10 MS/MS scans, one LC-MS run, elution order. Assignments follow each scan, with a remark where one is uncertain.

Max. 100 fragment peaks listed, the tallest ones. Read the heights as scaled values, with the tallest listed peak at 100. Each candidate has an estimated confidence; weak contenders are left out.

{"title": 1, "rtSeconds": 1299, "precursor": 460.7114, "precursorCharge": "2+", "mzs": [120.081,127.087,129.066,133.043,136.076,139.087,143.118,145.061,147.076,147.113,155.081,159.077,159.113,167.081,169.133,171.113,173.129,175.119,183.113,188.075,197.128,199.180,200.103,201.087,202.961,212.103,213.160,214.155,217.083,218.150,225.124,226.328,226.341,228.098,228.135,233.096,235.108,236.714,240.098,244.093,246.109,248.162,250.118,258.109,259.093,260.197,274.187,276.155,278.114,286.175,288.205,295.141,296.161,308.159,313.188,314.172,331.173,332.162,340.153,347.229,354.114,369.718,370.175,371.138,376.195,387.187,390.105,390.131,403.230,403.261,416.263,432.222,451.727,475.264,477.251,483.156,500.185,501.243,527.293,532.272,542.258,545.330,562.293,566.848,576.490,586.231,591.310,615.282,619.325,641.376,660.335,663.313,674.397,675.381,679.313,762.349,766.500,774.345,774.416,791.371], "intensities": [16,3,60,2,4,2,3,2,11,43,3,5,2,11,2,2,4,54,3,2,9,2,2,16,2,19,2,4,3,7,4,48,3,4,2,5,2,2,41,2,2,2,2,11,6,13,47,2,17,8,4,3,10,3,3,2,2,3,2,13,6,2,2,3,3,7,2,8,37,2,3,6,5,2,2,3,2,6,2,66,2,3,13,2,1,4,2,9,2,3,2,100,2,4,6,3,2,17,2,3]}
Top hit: EQMEEVR
Assignment confidence: fairly confident
Not ruled out: none in contention
PTMs: none
Precursor error: +1.4 ppm
Share of listed intensity explained: 44%
Precursor neutral mass: 919.408 Da
Residues the ladder does not order: none
What each peak is: 175.12 [y1]; 240.10 [b2-H2O]; 258.11 [b2]; 259.09 [internal EE]; 274.19 [y2]; 332.16 [y5++]; 371.14 [b3-H2O]; 387.19 [y6-H2O++]; 390.13 [internal MEE]; 403.23 [y3]; 500.19 [b4-H2O]; 532.27 [y4]; 663.31 [y5]; 774.35 [y6-NH3]; 791.37 [y6]

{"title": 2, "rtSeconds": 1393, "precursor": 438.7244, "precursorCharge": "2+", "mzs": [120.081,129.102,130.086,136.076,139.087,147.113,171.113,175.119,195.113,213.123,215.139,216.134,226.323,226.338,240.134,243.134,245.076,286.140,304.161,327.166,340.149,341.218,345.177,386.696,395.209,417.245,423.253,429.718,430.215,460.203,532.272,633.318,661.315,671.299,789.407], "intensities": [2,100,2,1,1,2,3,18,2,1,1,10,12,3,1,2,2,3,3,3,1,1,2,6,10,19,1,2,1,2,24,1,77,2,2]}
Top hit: SKEDLER
Assignment confidence: leaning
Not ruled out: none in contention
Precursor neutral mass: 875.434 Da
What each peak is: 175.12 [y1]; 215.14 [internal LE-CO]; 216.13 [b2]; 243.13 [internal LE]; 245.08 [internal ED]; 304.16 [y2]; 327.17 [b3-H2O]; 345.18 [b3]; 386.70 [y6-NH3++]; 395.21 [y6++]; 417.25 [y3]; 429.72 [p-H2O++]; 430.22 [p-NH3++]; 460.20 [b4]; 532.27 [y4]; 661.32 [y5]; 789.41 [y6]

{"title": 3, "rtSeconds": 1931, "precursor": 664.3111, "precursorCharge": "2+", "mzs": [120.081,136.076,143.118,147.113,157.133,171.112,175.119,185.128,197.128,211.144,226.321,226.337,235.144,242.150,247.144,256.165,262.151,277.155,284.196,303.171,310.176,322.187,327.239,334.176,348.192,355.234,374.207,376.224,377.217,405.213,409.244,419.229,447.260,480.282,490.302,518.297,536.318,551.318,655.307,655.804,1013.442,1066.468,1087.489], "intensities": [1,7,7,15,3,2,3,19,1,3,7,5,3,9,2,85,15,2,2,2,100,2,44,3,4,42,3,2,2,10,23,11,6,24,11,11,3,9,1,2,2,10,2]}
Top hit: no reliable match
Precursor neutral mass: 1326.608 Da

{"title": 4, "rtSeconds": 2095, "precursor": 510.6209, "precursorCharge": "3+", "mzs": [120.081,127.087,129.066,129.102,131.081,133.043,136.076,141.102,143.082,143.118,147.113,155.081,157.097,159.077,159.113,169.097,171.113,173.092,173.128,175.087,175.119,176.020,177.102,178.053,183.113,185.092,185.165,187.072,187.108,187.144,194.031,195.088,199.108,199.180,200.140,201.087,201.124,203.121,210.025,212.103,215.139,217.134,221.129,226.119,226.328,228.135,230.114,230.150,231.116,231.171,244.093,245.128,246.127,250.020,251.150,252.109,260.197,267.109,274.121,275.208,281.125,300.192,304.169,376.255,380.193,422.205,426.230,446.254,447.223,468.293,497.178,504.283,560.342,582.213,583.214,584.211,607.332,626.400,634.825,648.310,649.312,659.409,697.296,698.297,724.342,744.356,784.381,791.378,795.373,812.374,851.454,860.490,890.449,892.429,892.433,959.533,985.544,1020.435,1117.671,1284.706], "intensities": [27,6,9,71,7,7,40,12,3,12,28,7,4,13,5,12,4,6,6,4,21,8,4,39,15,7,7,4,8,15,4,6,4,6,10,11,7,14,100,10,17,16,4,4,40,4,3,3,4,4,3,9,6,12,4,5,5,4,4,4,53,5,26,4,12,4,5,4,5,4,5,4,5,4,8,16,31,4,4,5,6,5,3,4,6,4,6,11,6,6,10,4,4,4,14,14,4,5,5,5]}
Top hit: unidentified
Precursor neutral mass: 1528.841 Da

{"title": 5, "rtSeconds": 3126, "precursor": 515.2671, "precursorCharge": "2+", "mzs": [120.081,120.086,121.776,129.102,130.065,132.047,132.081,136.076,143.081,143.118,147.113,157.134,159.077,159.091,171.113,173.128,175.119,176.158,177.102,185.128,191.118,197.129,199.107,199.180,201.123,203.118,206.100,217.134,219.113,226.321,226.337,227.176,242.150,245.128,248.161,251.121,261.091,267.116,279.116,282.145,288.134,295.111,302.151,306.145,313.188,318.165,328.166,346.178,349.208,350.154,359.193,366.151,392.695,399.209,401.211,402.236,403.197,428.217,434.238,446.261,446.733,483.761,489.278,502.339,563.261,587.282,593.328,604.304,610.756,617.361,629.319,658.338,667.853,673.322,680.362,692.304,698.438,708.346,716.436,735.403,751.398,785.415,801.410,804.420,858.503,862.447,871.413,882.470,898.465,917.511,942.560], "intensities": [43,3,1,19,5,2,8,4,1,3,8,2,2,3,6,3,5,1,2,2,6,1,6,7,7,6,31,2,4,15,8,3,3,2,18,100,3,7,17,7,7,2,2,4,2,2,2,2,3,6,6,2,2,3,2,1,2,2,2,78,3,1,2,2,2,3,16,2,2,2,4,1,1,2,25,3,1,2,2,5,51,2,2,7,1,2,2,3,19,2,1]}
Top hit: unidentified
Precursor neutral mass: 1028.520 Da

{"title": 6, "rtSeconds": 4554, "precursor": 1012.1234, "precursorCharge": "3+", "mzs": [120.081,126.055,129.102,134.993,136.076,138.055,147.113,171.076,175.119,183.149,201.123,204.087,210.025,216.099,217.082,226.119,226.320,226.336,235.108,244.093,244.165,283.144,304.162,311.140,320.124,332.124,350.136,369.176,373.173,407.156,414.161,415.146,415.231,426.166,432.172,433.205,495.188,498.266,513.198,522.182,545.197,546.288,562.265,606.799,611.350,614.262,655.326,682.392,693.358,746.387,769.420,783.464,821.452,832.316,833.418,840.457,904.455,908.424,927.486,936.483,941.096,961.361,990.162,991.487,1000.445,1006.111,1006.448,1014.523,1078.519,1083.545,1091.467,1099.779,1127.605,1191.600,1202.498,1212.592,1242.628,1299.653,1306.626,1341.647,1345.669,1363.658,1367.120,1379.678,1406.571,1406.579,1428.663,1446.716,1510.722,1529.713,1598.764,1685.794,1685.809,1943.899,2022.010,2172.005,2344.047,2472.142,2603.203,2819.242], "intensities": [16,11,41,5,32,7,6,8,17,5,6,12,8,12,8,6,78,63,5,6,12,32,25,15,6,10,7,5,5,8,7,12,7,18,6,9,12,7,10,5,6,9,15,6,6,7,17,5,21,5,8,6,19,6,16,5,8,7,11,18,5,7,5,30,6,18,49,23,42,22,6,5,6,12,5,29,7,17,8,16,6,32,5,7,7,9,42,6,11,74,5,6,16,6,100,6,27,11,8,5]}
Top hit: not identified
Precursor neutral mass: 3033.348 Da
A peptide near this m/z would explain some peaks: YFDSFGDLSSASAIM(ox)GNPK/2 at m/z 1011.96, with 147.11 [y1]; 244.17 [y2]; 311.14 [b2]; 415.23 [y4]; 426.17 [b3]; 513.20 [b4]; 562.27 [y5]; 746.39 [y7]; 832.32 [b7]; 833.42 [y8]; 904.46 [y9]; 991.49 [y10]; 1078.52 [y11]; 1191.60 [y12]; 1306.63 [y13]; 1363.66 [y14]; 1510.72 [y15]

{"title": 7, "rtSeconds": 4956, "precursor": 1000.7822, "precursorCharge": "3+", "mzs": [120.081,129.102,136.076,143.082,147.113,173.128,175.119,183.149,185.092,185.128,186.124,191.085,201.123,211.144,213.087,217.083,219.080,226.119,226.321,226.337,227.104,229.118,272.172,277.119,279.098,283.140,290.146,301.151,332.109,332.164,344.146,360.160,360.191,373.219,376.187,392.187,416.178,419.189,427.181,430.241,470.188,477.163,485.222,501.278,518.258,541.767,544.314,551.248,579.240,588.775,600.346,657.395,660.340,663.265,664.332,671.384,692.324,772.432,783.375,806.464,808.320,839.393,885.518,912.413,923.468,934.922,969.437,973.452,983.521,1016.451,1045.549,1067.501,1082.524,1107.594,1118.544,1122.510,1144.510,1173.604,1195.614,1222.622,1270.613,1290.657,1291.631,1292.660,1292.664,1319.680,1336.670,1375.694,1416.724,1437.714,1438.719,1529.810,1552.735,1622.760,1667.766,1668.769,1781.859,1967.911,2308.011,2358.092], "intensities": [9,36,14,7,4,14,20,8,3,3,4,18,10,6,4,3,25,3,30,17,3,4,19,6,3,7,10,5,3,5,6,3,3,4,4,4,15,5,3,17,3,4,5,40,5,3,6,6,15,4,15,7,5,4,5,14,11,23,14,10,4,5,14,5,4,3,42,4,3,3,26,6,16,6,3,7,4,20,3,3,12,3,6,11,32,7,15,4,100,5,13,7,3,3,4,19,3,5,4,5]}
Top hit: no reliable match
Precursor neutral mass: 2999.325 Da
A peptide near this m/z would explain some peaks: SMIDDTYQC(cam)LTAVAGTPR/2 at m/z 999.97, with 175.12 [y1]; 219.08 [b2]; 272.17 [y2]; 332.16 [b3]; 373.22 [y3]; 430.24 [y4]; 501.28 [y5]; 600.35 [y6]; 663.27 [b6]; 671.38 [y7]; 772.43 [y8]; 885.52 [y9]; 1045.55 [y10]; 1173.60 [y11]; 1336.67 [y12]; 1437.71 [y13]; 1552.74 [y14]; 1667.77 [y15]

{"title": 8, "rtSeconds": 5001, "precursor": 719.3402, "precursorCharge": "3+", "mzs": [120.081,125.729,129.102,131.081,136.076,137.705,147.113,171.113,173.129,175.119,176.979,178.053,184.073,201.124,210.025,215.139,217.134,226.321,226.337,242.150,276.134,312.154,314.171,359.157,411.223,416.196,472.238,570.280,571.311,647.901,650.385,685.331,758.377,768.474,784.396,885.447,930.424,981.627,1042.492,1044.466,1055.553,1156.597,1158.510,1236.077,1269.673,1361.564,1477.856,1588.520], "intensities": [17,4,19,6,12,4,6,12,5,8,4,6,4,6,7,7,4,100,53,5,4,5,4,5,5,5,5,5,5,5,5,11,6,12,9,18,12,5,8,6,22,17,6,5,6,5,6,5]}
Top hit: not identified
Precursor neutral mass: 2154.999 Da
A peptide near this m/z would explain some peaks: VTEQLIEAINNGDFEAYTK/3 at m/z 719.02, with 147.11 [y1]; 201.12 [b2]; 411.22 [y3]; 571.31 [b5]; 758.38 [y6]; 930.42 [y8]; 1044.47 [y9]; 1158.51 [y10]

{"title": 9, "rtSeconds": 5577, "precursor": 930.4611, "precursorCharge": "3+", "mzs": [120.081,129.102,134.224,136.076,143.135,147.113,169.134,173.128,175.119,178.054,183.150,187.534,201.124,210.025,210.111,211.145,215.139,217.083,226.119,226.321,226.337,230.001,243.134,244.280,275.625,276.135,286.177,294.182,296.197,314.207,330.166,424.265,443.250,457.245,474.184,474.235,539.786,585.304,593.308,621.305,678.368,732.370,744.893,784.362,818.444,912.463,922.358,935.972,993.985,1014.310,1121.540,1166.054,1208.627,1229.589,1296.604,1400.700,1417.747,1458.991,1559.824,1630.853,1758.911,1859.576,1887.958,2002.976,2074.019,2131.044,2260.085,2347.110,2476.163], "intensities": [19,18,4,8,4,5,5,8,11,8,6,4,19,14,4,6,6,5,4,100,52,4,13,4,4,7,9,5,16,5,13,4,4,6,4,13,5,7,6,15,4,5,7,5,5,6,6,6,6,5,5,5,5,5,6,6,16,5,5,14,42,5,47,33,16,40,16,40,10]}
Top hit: LSLESEGANEGAAAAPELSALEEAFRR isolated at M+1
Assignment confidence: fairly confident
Not ruled out: none in contention
PTMs: none
Share of listed intensity explained: 30%
Precursor neutral mass: 2788.361 Da (M+1 peak)
Residues the ladder does not order: L1-S2, S5-N9, G11-A12, P16-L18, S19-E22, E23-R26
What each peak is: 120.08 [imm F]; 173.13 [a2]; 175.12 [y1]; 201.12 [b2]; 296.20 [b3-H2O]; 314.21 [b3]; 330.17 [internal SLE]; 443.25 [b4]; 539.79 [y9++]; 678.37 [y5]; 744.89 [y13++]; 935.97 [y18-NH3++]; 1121.54 [y22-NH3++]; 1229.59 [y24-NH3++]; 1417.75 [y12]; 1559.82 [y14]; 1630.85 [y15]; 1758.91 [y17]; 1887.96 [y18]

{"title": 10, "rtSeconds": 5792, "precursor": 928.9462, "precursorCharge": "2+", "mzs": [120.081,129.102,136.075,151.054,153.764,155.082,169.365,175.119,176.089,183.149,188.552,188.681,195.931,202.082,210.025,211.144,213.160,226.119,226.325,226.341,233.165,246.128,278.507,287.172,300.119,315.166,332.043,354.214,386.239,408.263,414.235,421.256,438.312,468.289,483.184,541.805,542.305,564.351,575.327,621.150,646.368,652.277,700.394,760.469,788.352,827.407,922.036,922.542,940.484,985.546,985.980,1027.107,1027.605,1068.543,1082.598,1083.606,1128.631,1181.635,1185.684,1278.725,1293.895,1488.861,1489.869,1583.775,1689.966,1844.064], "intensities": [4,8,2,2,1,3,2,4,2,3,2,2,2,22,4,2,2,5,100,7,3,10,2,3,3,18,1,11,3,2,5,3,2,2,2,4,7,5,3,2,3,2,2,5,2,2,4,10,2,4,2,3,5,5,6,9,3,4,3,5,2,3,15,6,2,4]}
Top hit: no peptide assigned
Precursor neutral mass: 1855.878 Da
A peptide near this m/z would explain some peaks: SNLVISDPIPGAKPLPVPPELAPFVGR/3 at m/z 927.53, with 175.12 [y1]; 202.08 [b2]; 315.17 [b3]; 414.24 [b4]; 575.33 [y5]; 646.37 [y6]; 985.55 [y9]; 1082.60 [y10]; 1278.73 [y12]; 1488.86 [y14]

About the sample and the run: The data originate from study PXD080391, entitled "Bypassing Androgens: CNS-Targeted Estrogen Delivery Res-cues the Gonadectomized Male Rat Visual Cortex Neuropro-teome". Organism(s): Rattus norvegicus. Experimental condition: strain: Brown Norway; material: visual cortex. Digestion of the proteins employed trypsin. The measurements were made on Orbitrap Exploris 480.